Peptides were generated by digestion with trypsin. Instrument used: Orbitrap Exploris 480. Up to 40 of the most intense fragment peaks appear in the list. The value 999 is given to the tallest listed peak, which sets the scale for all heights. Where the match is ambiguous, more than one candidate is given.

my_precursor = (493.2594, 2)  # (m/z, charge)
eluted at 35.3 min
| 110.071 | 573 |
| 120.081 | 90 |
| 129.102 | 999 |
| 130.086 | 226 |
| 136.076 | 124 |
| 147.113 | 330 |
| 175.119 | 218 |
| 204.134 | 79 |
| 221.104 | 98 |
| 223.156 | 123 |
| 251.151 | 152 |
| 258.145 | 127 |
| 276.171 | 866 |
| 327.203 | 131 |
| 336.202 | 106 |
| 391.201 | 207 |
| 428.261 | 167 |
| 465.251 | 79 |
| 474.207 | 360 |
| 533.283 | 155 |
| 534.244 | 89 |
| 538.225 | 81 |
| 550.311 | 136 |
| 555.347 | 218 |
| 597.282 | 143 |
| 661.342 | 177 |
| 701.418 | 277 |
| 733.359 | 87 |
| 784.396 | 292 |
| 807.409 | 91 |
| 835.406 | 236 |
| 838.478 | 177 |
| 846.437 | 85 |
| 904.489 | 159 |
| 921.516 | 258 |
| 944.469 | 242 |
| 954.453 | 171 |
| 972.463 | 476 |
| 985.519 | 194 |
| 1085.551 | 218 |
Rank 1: M[+15.9949]HAQILEK [0.99]
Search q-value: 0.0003; Order taken from the database: A3-I5, L6-E7
Annotation: immonium H = 110.071; y1-18 = 129.102; y1-17 = 130.086; y1 = 147.113; b2-64 = 221.104; y2-18 = 258.145; b5 = 597.282; y6 = 701.418; y7 = 838.478; p = 985.519
Likely also present: RVYGGQSSHIPM[+15.9949]K/3 at m/z 492.59, with y3 = 391.201; b5 = 533.283; b6 = 661.342; b8 = 835.406; b9 = 972.463; b10 = 1085.551